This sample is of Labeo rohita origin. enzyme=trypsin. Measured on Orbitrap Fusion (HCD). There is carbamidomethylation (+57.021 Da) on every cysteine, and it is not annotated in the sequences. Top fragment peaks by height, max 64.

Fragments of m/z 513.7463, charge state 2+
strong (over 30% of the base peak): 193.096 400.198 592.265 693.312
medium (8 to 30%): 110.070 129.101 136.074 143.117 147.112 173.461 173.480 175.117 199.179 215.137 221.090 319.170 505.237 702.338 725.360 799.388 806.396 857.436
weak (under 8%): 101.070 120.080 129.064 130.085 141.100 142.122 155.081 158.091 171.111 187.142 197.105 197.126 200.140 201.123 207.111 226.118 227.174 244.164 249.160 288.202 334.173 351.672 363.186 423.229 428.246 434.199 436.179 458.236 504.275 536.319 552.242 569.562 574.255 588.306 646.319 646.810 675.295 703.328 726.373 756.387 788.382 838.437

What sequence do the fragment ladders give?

Precursor neutral mass is 1025.478 Da (m/z 513.7463, charge state 2+).

In the y series, reading runs from the C-terminus and begins at water plus a proton (19.018):
y1 175.117: +156.099 = R
y3 319.170: +144.053 = a gap consistent with G + S
y4 434.199: +115.029 = D
y5 505.237: +71.038 = A
y6 592.265: +87.028 = S
y7 693.312: +101.047 = T
y8 806.396: +113.084 = L/I
The gap from the last y ion to the whole peptide (MH+) is 220.09, which corresponds to a gap consistent with G + Y

We read the b series from the N-terminus, starting from a proton (1.007):
b2 221.090: +220.083 = a gap consistent with G + Y
b3 334.173: +113.083 = L/I

Partial sequence: <gap 220.083>LTSAD<gap 144.053>R. L = Leu or Ile.

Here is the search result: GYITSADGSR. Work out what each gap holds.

Gap 220.083 -> GY (220.085)
Gap 144.053 -> GS (144.053)
Whole peptide: calculated 1025.478 Da, measured 1025.478.

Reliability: 0.99
Assigned peaks: y7 (693.312), a2 (193.096), y6 (592.265), y8 (806.396), b2 (221.090), y3 (319.170), imm. Y (136.074), y1 (175.117), y5 (505.237), int. IT (215.137), b3 (334.173), y4 (434.199), int. IT-28 (187.142), y7-18 (675.295), y8-18 (788.382), y1-17 (158.091), y6-18 (574.255), int. IT-18 (197.126)